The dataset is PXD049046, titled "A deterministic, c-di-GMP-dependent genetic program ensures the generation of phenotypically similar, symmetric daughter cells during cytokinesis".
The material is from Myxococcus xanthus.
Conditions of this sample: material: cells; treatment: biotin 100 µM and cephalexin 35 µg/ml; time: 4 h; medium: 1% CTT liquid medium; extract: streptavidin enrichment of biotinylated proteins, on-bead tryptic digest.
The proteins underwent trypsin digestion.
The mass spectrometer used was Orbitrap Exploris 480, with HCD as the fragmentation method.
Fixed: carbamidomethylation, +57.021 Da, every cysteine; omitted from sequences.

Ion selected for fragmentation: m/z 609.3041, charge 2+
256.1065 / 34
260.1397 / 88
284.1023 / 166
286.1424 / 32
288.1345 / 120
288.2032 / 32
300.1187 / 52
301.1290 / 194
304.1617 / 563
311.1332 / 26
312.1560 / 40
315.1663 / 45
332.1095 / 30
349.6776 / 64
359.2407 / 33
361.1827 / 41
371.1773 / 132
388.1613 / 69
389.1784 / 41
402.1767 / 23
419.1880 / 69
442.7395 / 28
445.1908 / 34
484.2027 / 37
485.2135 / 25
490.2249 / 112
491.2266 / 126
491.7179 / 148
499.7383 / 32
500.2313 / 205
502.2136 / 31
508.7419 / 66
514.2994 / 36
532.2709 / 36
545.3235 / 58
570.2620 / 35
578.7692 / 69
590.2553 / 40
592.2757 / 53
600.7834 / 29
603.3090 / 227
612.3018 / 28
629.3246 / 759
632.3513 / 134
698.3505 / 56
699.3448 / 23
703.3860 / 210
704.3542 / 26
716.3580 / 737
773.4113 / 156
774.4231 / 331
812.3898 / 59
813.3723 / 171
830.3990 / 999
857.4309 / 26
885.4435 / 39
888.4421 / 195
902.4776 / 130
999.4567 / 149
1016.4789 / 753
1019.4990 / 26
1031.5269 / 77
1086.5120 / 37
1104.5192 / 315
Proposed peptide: ISEDGLIEDAR, probability 99%
Mods: none | Molecular formula: C50H84N14O21 | Theoretical neutral mass: 1216.5935 Da | Precursor mass error: +0.1 ppm
Matched peaks:
312.1560  b3-H2O
361.1827  y3
445.1908  b4
484.2027  b5-H2O
490.2249  y4
502.2136  b5
603.3090  y5
773.4113  y7
857.4309  b8
888.4421  y8
1086.5120  y10-H2O
1104.5192  y10
Further peaks fit a co-eluting peptide: TTWNSPLDER/2 at m/z 609.79, with y2 304.1617, b3 389.1784, y3 419.1880, y4 532.2709, b5 590.2553, y5 629.3246, y6 716.3580, y7 830.3990, y8 1016.4789